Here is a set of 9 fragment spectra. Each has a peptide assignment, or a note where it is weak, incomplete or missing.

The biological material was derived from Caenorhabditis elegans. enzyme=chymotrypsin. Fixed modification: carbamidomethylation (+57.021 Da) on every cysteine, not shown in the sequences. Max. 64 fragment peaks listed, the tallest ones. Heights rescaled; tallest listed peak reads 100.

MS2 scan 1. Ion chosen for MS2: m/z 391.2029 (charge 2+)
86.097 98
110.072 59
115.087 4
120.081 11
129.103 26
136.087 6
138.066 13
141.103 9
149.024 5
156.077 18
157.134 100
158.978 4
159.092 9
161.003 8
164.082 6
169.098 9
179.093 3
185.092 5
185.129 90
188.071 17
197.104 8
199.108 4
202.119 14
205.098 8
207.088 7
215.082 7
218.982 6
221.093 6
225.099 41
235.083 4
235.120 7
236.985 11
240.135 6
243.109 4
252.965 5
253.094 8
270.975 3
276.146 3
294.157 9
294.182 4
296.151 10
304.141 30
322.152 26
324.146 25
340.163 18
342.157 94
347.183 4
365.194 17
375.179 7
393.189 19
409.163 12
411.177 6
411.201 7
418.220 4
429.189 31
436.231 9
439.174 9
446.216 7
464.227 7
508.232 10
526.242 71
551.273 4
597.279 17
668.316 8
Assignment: LAAPSHW (confident)
Backbone bonds with an ion: 6 of 6
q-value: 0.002
Measured neutral mass: 780.391 Da
Order taken from the database: none
Peaks accounted for: 86.097 [imm. L/I] | 110.072 [imm. H] | 141.103 [internal AP-CO] | 157.134 [a(2)] | 159.092 [imm. W] | 169.098 [internal AP] | 185.092 [internal PS] | 185.129 [b(2)] | 197.104 [internal SH-CO] | 205.098 [y(1)] | 207.088 [internal SH-H2O] | 225.099 [internal SH] | 240.135 [internal AAP] | 304.141 [internal PSH-H2O] | 322.152 [internal PSH] | 324.146 [y(2)-H2O] | 342.157 [y(2)] | 393.189 [internal APSH] | 411.177 [y(3)-H2O] | 429.189 [y(3)] | 508.232 [y(4)-H2O] | 526.242 [y(4)] | 597.279 [y(5)] | 668.316 [y(6)]

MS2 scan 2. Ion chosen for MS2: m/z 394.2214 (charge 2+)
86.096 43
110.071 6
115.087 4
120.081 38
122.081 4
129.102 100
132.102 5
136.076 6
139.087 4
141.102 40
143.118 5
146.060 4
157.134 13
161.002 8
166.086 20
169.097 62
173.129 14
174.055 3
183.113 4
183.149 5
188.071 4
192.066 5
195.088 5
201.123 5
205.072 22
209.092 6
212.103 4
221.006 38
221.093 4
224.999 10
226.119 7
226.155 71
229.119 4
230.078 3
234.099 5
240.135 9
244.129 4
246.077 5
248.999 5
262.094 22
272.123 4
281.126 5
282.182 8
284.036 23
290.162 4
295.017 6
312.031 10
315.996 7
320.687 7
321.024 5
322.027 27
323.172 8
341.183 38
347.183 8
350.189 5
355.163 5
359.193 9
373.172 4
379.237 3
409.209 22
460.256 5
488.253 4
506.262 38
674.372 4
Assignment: PAIPKDF (leaning)
Measured neutral mass: 786.428 Da
Peaks accounted for: 86.096 [imm. L/I] | 120.081 [imm. F] | 141.102 [a(2)] | 166.086 [y(1)] | 169.097 [b(2)] | 282.182 [b(3)] | 341.183 [internal PKD] | 379.237 [b(4)] | 409.209 [y(3)] | 488.253 [y(4)-H2O] | 506.262 [y(4)]

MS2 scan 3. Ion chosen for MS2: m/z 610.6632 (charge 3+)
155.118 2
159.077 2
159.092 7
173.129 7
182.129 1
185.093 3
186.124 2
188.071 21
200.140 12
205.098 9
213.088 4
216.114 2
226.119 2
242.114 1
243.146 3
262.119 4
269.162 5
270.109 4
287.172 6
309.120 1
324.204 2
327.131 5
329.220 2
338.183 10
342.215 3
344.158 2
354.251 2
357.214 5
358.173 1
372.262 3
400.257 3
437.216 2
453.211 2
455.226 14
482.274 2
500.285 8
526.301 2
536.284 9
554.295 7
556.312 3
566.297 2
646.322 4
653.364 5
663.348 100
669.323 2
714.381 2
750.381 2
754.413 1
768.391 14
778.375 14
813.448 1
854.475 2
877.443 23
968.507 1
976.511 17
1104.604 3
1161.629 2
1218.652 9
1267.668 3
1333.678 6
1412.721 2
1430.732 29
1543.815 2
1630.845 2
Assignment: AKSIPDGGKVVDPIDRY (confident)
Backbone bonds with an ion: 14 of 16
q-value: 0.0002
Measured neutral mass: 1828.968 Da
Order taken from the database: A1-K2, R16-Y17
Peaks accounted for: 182.129 [b(2)-H2O] | 185.093 [internal PD-CO] | 186.124 [internal GK] | 200.140 [b(2)] | 213.088 [internal PD] | 243.146 [internal GGK] | 269.162 [b(3)-H2O] | 270.109 [internal PDG] | 287.172 [b(3)] | 327.131 [internal PDGG] | 329.220 [internal KSI] | 338.183 [y(2)] | 342.215 [internal GGKV] | 358.173 [internal DGGK] | 372.262 [a(4)] | 400.257 [b(4)] | 453.211 [y(3)] | 455.226 [internal PDGGK] | 482.274 [internal PIDR] | 554.295 [internal PDGGKV] | 566.297 [y(4)] | 646.322 [y(5)-NH3] | 663.348 [y(5)] | 778.375 [y(6)] | 854.475 [b(9)] | 877.443 [y(7)] | 976.511 [y(8)] | 1104.604 [y(9)] | 1161.629 [y(10)] | 1218.652 [y(11)] | 1333.678 [y(12)] | 1412.721 [y(13)-H2O] | 1430.732 [y(13)] | 1543.815 [y(14)] | 1630.845 [y(15)]

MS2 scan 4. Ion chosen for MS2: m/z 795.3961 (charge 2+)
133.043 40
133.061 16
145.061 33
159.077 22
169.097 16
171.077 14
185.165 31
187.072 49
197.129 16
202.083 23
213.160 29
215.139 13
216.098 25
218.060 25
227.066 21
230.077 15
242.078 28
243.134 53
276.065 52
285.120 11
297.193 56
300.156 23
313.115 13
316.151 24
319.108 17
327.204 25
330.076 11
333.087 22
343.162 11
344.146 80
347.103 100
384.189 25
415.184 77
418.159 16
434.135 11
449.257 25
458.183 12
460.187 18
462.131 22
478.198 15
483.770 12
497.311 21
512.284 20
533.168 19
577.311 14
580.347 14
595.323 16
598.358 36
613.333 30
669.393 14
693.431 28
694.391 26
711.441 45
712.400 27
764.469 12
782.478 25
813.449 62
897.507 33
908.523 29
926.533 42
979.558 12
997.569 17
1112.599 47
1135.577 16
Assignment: SGAPAKTVTIADCGEL (confident)
Backbone bonds with an ion: 10 of 15
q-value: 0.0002
Measured neutral mass: 1588.778 Da
Order taken from the database: S1-G2, P4-A5, C13-L16
Peaks accounted for: 133.043 [imm. C(cam)] | 145.061 [b(2)] | 216.098 [b(3)] | 243.134 [y(2)-H2O] | 297.193 [internal PAK] | 300.156 [y(3)-H2O] | 333.087 [internal DCG] | 347.103 [internal ADC] | 384.189 [b(5)] | 460.187 [y(4)-H2O] | 462.131 [internal DCGE] | 478.198 [y(4)] | 497.311 [internal PAKTV] | 512.284 [b(6)] | 595.323 [b(7)-H2O] | 598.358 [internal PAKTVT] | 613.333 [b(7)] | 694.391 [b(8)-H2O] | 712.400 [b(8)] | 813.449 [b(9)] | 908.523 [b(10)-H2O] | 926.533 [b(10)] | 979.558 [b(11)-H2O] | 997.569 [b(11)] | 1112.599 [b(12)]

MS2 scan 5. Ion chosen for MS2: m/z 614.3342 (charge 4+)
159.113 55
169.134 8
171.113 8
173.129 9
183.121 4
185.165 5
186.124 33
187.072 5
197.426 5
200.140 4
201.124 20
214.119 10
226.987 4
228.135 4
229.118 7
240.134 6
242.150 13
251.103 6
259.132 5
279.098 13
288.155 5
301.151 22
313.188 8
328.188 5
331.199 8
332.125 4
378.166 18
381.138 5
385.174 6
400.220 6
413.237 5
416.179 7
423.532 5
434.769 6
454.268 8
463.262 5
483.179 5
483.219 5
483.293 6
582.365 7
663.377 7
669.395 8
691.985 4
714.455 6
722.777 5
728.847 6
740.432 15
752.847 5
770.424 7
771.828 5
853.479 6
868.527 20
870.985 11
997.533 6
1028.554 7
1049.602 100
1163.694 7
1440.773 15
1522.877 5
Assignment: SVNVSDISLVDYIPVKEKSAKY (fairly confident)
Backbone bonds with an ion: 7 of 21
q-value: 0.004
Measured neutral mass: 2453.308 Da
Order taken from the database: S1-N3, S5-L9, Y12-I13, P14-V15, K16-Y22
Peaks accounted for: 159.113 [a(2)] | 301.151 [b(3)] | 313.188 [internal VNV] | 328.188 [internal LVD] | 378.166 [internal VDY] | 400.220 [b(4)] | 416.179 [internal NVSD] | 454.268 [internal PVKE] | 582.365 [internal PVKEK] | 663.377 [y(11)++] | 669.395 [internal PVKEKS] | 770.424 [y(13)++] | 853.479 [y(7)] | 1028.554 [b(19)-H2O++] | 1049.602 [y(9)] | 1440.773 [y(12)]

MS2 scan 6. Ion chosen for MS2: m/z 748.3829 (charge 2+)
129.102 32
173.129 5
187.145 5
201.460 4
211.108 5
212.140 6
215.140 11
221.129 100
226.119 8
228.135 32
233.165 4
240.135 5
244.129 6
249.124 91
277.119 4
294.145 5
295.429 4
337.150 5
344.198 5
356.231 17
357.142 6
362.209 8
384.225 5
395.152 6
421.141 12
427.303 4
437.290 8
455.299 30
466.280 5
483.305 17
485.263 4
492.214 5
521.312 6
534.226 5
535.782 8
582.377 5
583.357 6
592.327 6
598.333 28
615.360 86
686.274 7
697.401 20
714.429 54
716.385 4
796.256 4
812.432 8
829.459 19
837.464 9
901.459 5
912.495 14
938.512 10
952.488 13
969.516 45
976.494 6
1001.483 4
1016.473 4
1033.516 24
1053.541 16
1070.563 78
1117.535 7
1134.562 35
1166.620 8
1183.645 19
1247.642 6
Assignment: TFITGM[Oxidation]DVPTRKN (confident)
Backbone bonds with an ion: 7 of 12
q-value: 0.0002
Measured neutral mass: 1494.751 Da
Order taken from the database: T1-F2, P9-N13
Peaks accounted for: 187.145 [internal IT-CO] | 215.140 [internal IT] | 221.129 [a(2)] | 244.129 [y(2)-NH3] | 249.124 [b(2)] | 344.198 [b(3)-H2O] | 362.209 [b(3)] | 421.141 [internal TGM[Oxidation]D] | 483.305 [internal PTRK] | 598.333 [y(5)-NH3] | 615.360 [y(5)] | 697.401 [y(6)-NH3] | 714.429 [y(6)] | 716.385 [precursor-CH4SO++] | 812.432 [y(7)-NH3] | 829.459 [y(7)] | 912.495 [y(8)-CH4SO] | 969.516 [y(9)-CH4SO] | 976.494 [y(8)] | 1033.516 [y(9)] | 1070.563 [y(10)-CH4SO] | 1117.535 [y(10)-NH3] | 1134.562 [y(10)] | 1183.645 [y(11)-CH4SO] | 1247.642 [y(11)]

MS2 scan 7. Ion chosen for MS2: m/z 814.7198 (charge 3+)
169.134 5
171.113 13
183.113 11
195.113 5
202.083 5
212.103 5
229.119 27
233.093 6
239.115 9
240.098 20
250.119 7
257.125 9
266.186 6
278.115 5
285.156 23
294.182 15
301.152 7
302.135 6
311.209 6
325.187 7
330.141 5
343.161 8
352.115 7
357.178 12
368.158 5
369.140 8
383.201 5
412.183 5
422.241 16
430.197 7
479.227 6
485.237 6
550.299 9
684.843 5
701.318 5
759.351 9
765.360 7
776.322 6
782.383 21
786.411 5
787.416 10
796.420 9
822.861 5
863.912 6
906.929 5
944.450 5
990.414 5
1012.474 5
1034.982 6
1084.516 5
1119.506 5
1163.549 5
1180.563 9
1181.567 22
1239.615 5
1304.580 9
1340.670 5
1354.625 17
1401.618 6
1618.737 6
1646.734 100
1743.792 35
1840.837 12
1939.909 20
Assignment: VGADGEKVDRPDDYEPPVQQEV (fairly confident)
Backbone bonds with an ion: 8 of 21
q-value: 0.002
Measured neutral mass: 2441.138 Da
Order taken from the database: V1-D4, G5-D12, Q19-V22
Peaks accounted for: 229.119 [y(2)-H2O] | 294.182 [internal PPV] | 325.187 [internal PVQ] | 343.161 [b(4)] | 357.178 [y(3)-H2O] | 422.241 [internal PPVQ] | 430.197 [internal DGEK] | 485.237 [y(4)-H2O] | 550.299 [internal PPVQQ] | 759.351 [b(14)++] | 796.420 [y(7)] | 1239.615 [b(12)] | 1354.625 [b(13)] | 1618.737 [a(15)] | 1646.734 [b(15)] | 1743.792 [b(16)] | 1840.837 [b(17)] | 1939.909 [b(18)]

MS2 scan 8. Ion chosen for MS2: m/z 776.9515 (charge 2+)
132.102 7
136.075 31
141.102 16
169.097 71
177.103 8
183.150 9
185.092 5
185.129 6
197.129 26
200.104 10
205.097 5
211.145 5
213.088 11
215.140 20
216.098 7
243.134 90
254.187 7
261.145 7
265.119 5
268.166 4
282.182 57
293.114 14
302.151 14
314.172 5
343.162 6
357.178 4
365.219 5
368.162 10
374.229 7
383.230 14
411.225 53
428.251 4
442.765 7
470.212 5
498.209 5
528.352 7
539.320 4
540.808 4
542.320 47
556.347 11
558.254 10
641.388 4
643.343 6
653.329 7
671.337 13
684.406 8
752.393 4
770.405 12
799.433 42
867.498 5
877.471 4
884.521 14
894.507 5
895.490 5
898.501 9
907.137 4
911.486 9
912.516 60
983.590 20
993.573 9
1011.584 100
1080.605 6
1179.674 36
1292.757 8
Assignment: KISQVQDIVPALEL (confident)
Backbone bonds with an ion: 8 of 13
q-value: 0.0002
Measured neutral mass: 1551.888 Da
Order taken from the database: K1-V5, P10-A11
Peaks accounted for: 132.102 [y(1)] | 141.102 [internal PA-CO] | 169.097 [internal PA] | 185.129 [internal AL] | 197.129 [internal VP] | 216.098 [internal SQ] | 243.134 [y(2)-H2O] | 261.145 [y(2)] | 268.166 [internal VPA] | 282.182 [internal PAL] | 314.172 [internal ALE] | 343.162 [internal VQD] | 357.178 [internal QDI] | 374.229 [y(3)] | 411.225 [internal PALE] | 428.251 [internal ISQV] | 528.352 [a(5)] | 539.320 [b(5)-NH3] | 542.320 [y(5)] | 556.347 [b(5)] | 641.388 [y(6)] | 684.406 [b(6)] | 799.433 [b(7)] | 884.521 [a(8)] | 894.507 [b(8)-H2O] | 895.490 [b(8)-NH3] | 912.516 [b(8)] | 983.590 [a(9)] | 993.573 [b(9)-H2O] | 1011.584 [b(9)] | 1179.674 [b(11)] | 1292.757 [b(12)]

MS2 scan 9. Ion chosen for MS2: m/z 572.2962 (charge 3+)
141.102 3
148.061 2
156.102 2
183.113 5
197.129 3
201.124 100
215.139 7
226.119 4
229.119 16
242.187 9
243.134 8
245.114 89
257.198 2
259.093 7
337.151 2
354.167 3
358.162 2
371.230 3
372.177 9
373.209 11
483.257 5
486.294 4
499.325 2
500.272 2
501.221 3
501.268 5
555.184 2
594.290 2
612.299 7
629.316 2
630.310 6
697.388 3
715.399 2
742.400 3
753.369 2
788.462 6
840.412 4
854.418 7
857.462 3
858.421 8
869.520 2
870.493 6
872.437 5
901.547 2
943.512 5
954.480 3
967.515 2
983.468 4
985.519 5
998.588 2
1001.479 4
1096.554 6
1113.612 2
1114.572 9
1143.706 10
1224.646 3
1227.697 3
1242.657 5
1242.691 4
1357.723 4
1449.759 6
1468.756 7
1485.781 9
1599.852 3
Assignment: DLEDKKEIEELKPE (confident)
Backbone bonds with an ion: 9 of 13
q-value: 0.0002
Measured neutral mass: 1713.867 Da
Order taken from the database: K5-E7, I8-E10
Peaks accounted for: 148.061 [y(1)] | 201.124 [a(2)] | 215.139 [internal LE-CO] | 229.119 [b(2)] | 242.187 [internal LK] | 243.134 [internal LE] | 245.114 [y(2)] | 257.198 [internal KK] | 259.093 [internal EE] | 354.167 [internal EIE-H2O] | 358.162 [b(3)] | 371.230 [internal KEI] | 372.177 [internal EIE] | 373.209 [y(3)] | 486.294 [y(4)] | 499.325 [internal KKEI] | 500.272 [internal KEIE] | 501.221 [internal EIEE] | 501.268 [internal EDKK] | 840.412 [b(7)-H2O] | 857.462 [y(7)] | 858.421 [b(7)] | 954.480 [b(8)-NH3] | 1242.691 [y(10)] | 1357.723 [y(11)] | 1468.756 [y(12)-H2O] | 1599.852 [y(13)]